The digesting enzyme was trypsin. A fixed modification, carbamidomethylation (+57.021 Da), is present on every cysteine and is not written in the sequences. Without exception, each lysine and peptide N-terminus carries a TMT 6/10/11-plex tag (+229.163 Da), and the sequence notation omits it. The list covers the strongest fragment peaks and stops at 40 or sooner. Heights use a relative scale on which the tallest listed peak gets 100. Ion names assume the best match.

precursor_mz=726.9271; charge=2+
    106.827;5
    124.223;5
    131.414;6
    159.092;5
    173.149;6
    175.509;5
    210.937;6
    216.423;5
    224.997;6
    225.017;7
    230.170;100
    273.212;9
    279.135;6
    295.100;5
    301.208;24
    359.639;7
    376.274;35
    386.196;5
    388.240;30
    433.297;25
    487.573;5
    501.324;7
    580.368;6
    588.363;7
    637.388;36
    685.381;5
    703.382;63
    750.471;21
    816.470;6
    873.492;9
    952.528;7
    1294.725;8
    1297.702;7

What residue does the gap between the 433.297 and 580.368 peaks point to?
A gap of 147.071 fits phenylalanine (F), residue mass 147.068.

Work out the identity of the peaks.
376.274 y1 | 433.297 y2 | 580.368 y3 | 637.388 y4 | 750.471 y5 | 952.528 y7 | 301.208 b1 | 388.240 b2 | 501.324 b3 | 588.363 b4 | 703.382 b5 | 816.470 b6 | 873.492 b7 | 273.212 a1 | 230.170 tag ion

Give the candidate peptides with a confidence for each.
ASLSDIGFGK
Match probability: 99%
Alternatives: -

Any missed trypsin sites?
None.

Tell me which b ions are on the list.
b1, b2, b3, b4, b5, b6 and b7.